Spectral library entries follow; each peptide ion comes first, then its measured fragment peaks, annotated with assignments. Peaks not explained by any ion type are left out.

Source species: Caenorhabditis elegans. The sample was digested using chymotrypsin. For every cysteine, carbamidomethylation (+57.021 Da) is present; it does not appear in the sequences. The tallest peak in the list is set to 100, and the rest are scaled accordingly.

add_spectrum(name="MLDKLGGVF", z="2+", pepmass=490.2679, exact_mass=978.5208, moz=[104.053, 120.081, 166.087, 214.119, 217.137, 228.135, 244.130, 265.155, 299.209, 327.204, 356.230, 357.214, 360.160, 414.236, 470.299, 583.329, 601.340, 620.378, 715.383, 735.406, 848.489], rel=[39, 61, 76, 5, 100, 7, 17, 5, 20, 15, 5, 16, 4, 7, 11, 9, 7, 11, 13, 30, 12], ion=["imm(M)", "imm(F)", "y1", "int. GGV", "a2", "int. LGG", "int. DK", "y2", "int. KLG", "int. LGGV", "int. KLGG", "int. LDK", "b3", "int. DKLG", "int. LDKL", "b5-H2O", "b5", "y6", "b7", "y7", "y8"])
Assignment confidence: 0.99